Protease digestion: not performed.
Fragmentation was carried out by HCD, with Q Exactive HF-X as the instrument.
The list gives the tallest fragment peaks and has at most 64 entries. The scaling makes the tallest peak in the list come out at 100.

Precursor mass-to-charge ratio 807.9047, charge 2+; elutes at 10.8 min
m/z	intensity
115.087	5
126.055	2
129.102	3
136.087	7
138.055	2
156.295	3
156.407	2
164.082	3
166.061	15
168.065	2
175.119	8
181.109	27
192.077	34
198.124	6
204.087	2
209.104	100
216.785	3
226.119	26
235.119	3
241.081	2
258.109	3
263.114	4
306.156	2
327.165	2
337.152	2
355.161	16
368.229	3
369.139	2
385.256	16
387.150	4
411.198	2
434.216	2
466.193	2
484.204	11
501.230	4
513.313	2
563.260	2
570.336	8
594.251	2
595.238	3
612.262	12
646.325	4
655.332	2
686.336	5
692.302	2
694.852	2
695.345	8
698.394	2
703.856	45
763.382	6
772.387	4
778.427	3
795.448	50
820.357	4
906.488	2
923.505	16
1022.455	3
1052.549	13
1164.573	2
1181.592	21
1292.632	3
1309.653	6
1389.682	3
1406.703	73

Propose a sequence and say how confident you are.
AHPQEEQPQGQPIR, 99%

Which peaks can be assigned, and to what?
| m/z | ion |
|---|---|
| 175.119 | y1 |
| 385.256 | y3 |
| 513.313 | y4 |
| 570.336 | y5 |
| 698.394 | y6 |
| 795.448 | y7 |
| 923.505 | y8 |
| 1052.549 | y9 |
| 1181.592 | y10 |
| 1309.653 | y11 |
| 655.332 | y11^2 |
| 1406.703 | y12 |
| 703.856 | y12^2 |
| 772.387 | y13^2 |
| 209.104 | b2 |
| 306.156 | b3 |
| 434.216 | b4 |
| 563.260 | b5 |
| 692.302 | b6 |
| 820.357 | b7 |
| 368.229 | y3-NH3 |
| 778.427 | y7-NH3 |
| 906.488 | y8-NH3 |
| 1164.573 | y10-NH3 |
| 1292.632 | y11-NH3 |
| 646.325 | y11-H2O^2 |
| 1389.682 | y12-NH3 |
| 694.852 | y12-H2O^2 |
| 695.345 | y12-NH3^2 |
| 763.382 | y13-H2O^2 |
| 181.109 | a2 |
| 198.124 | PQ-CO internal |
| 226.119 | PQ internal |
| 235.119 | HP internal |
| 258.109 | QE internal |
| 337.152 | PQE-H2O internal |
| 355.161 | PQE internal |
| 369.139 | QEE-H2O internal |
| 387.150 | QEE internal |
| 411.198 | QPQG internal |
| 484.204 | PQEE internal |
| 612.262 | PQEEQ internal |